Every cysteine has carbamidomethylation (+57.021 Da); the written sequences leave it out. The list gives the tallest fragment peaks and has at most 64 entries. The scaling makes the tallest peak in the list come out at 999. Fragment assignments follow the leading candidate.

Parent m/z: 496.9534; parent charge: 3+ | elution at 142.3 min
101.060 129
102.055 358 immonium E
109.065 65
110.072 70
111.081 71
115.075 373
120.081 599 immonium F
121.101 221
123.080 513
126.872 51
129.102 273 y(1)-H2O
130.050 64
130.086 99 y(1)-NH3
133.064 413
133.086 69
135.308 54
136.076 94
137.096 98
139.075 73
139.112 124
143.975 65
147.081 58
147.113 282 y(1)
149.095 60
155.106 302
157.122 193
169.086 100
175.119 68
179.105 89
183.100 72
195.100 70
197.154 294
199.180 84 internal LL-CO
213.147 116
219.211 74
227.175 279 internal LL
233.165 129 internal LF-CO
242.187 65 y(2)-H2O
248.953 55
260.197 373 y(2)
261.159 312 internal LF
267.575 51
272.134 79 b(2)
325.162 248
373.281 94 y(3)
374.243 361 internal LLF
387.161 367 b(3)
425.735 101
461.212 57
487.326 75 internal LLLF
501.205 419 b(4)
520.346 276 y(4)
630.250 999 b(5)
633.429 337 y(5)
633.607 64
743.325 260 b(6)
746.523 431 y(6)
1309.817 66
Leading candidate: RDN(deam)NELLLFILK
How sure: fairly confident, 90%
Lower-ranked matches: RDNN(deam)ELLLFILK, doubtful, 5%
Theoretical neutral mass: 1487.8348 Da
Error: +2.4 ppm

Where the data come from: The specimen is from Homo sapiens. Protease used: trypsin. Precursor fragmentation: HCD.